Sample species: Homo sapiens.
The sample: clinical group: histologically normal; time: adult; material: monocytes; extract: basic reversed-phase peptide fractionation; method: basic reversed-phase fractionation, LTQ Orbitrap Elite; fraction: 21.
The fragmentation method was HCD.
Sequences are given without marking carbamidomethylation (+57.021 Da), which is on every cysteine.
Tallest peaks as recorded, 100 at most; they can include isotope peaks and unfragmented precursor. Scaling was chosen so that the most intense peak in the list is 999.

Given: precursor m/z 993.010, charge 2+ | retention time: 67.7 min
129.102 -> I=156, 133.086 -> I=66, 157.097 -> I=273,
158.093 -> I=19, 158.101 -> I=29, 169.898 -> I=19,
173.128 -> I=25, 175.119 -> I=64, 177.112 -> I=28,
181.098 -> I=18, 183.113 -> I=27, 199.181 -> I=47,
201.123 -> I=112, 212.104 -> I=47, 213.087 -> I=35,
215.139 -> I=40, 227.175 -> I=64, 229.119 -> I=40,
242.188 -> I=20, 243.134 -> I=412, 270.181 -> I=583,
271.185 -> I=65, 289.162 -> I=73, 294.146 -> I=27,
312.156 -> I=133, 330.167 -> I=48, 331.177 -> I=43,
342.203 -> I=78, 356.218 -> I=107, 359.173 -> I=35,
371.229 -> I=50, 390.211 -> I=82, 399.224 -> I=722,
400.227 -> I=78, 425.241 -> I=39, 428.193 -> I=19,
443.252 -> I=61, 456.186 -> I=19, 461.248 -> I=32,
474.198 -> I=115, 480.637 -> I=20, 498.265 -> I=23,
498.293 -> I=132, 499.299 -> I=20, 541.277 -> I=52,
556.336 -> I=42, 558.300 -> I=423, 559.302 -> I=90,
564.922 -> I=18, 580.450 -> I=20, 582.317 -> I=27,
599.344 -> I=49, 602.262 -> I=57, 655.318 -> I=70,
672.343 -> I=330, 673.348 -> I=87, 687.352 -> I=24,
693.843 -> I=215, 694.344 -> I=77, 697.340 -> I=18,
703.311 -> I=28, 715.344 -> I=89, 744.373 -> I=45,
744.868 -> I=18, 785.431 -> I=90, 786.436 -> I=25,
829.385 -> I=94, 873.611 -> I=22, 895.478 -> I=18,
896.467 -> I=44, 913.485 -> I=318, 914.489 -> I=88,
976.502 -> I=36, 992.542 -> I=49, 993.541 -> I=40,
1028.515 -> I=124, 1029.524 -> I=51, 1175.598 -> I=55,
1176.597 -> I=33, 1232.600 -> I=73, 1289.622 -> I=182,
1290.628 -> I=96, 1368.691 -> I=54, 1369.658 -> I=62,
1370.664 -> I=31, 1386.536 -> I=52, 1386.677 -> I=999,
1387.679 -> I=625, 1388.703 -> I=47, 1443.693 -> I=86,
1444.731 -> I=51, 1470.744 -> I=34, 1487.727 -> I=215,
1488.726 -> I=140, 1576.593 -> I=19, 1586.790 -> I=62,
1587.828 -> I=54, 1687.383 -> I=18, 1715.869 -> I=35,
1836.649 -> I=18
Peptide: [+43.0058]-ILEVTPGGFDQINPATNR
Certainty: 99%
Also possible: none found
PTMs: carbamylation on the N-terminus
Elemental formula: C86H137N25O29
Share of listed intensity explained: 84%
What each peak is: 129.102 a1 | 157.097 b1 | 158.093 y1-NH3 | 158.101 b1 isotope | 173.128 internal VT-CO | 175.119 y1 | 183.113 internal VT-H2O | 201.123 internal VT | 212.104 internal NP | 215.139 internal LE-CO | 229.119 internal EV | 242.188 a2 | 243.134 internal LE | 270.181 b2 | 271.185 b2 isotope | 289.162 y2 | 312.156 internal EVT-H2O | 330.167 internal EVT | 342.203 internal LEV | 359.173 internal PGGF | 371.229 a3 | 390.211 y3 | 399.224 b3 | 400.227 b3 isotope | 443.252 internal LEVT | 461.248 y4 | 474.198 internal PGGFD | 498.293 b4 | 499.299 b4 isotope | 541.277 y5-NH3 | 558.300 y5 | 559.302 y5 isotope | 599.344 b5 | 602.262 internal PGGFDQ | 655.318 y6-NH3 | 672.343 y6 | 673.348 y6 isotope | 693.843 y13^2+ | 694.344 y13^2+ isotope | 744.373 y14^2+ | 744.868 y14^2+ isotope | 785.431 y7 | 786.436 y7 isotope | 895.478 y8-H2O | 896.467 y8-NH3 | 913.485 y8 | 914.489 y8 isotope | 1028.515 y9 | 1029.524 y9 isotope | 1232.600 y11 | 1289.622 y12 | 1290.628 y12 isotope | 1369.658 y13-NH3 | 1370.664 y13-NH3 isotope | 1386.677 y13 | 1387.679 y13 isotope | 1487.727 y14 | 1488.726 y14 isotope | 1586.790 y15